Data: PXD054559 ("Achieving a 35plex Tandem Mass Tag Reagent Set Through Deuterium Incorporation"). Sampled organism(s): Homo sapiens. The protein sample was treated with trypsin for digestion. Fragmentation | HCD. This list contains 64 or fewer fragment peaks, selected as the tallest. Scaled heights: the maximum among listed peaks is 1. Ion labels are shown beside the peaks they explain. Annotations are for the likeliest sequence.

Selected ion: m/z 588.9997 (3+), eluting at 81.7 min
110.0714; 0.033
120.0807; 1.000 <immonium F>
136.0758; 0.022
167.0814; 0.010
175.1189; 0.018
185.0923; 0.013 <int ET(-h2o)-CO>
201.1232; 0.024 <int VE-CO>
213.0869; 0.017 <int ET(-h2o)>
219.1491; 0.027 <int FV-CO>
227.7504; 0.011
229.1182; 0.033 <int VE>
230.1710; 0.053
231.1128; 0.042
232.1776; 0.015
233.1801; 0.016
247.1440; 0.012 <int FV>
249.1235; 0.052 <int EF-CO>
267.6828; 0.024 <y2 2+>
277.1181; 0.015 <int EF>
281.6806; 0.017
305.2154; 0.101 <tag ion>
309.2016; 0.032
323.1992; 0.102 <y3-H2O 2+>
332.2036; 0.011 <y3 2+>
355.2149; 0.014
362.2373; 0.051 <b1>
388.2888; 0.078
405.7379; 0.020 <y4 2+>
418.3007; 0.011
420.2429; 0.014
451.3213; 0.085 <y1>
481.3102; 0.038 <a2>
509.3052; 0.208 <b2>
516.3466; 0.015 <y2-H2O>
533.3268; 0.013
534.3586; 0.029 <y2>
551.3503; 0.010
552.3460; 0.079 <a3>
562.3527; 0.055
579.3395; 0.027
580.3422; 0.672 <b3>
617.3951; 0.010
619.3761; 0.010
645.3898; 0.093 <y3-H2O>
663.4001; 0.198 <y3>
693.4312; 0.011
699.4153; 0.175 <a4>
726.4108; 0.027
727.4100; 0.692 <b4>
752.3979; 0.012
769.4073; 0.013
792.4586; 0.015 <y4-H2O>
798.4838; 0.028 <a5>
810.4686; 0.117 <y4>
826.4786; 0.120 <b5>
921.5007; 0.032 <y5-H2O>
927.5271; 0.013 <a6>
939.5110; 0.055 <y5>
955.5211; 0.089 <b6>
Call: (tmtpro)-GFAFVEFET(-h2o)K(tmtpro) (confidence 0.90)
PTMs: a TMTpro tag on the N-terminus, dehydration on T9 and a TMTpro tag on K10
Backbone bonds with an ion: 9 of 9
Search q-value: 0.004
Source protein: La-related protein 7 (LARP7, Q4G0J3)
Location: 167-176
Taxon: Homo sapiens
Residues the ladder does not order: none